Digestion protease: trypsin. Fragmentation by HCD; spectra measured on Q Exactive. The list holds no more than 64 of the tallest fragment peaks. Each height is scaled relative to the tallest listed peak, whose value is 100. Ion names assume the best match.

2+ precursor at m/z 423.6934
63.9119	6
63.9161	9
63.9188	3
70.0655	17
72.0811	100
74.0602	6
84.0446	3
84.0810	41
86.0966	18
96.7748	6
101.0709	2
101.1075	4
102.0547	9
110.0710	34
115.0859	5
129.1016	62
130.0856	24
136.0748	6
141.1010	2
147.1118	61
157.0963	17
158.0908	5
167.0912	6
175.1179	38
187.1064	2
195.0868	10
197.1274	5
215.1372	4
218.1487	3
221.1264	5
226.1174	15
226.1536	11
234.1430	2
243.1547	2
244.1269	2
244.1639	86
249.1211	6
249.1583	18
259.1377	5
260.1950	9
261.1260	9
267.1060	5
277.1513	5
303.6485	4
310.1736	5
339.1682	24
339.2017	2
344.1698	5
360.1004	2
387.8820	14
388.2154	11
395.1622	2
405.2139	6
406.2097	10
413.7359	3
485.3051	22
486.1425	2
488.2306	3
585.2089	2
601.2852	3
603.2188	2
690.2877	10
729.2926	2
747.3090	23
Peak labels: 72.0811 = immonium V; 244.1639 = y2; 129.1016 = a2; 147.1118 = y1; 84.0810 = immonium K-NH3; 130.0856 = y1-NH3; 747.3090 = y7; 70.0655 = immonium P; 157.0963 = b2; 226.1174 = b3-H2O; 226.1536 = y2-H2O; 690.2877 = y6; 102.0547 = immonium E; 101.1075 = immonium K; 488.2306 = y4; 84.0446 = immonium E-H2O; 603.2188 = b6; 585.2089 = b6-H2O; 244.1269 = b3; 729.2926 = y7-H2O; 360.1004 = int(DED)
Proposed sequence: VGSDEDPK - confident
Calculated mass: 845.3767 Da | Precursor error: -5.2 ppm | Explained intensity: 59% | Bonds covered: 6 of 7